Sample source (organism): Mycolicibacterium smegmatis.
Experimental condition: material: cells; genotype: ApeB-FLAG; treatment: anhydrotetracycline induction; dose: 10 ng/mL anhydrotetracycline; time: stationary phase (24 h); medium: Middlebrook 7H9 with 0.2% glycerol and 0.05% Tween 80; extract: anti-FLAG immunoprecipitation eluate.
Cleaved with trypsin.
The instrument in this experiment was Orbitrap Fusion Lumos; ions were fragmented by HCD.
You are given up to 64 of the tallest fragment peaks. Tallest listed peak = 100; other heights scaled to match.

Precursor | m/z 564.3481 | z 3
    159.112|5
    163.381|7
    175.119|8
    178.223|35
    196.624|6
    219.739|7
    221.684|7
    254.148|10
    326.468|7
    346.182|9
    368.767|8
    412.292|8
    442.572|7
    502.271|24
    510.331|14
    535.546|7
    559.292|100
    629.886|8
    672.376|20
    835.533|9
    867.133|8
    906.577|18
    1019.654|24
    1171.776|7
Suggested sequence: GKLLPVGIGALIGGVGNR
Match probability: 0.90
Molecular formula: C76H135N23O20
Backbone bonds with an ion: 8 of 17
From protein: EcsC protein family protein (MSMEG_5048, A0R2B0)
Location: 203-220
Observed mass: 1690.022 Da
Cleavage: one end was not made by the enzyme
Explained peaks:
| m/z | ion |
|---|---|
| 559.29 | y6 |
| 502.27 | y5 |
| 1019.65 | b11 |
| 672.38 | y7 |
| 906.58 | b10 |
| 510.33 | b11^2 |
| 254.15 | int(PVG) |
| 346.18 | y3 |
| 835.53 | b9 |
| 175.12 | y1 |
| 412.29 | b4 |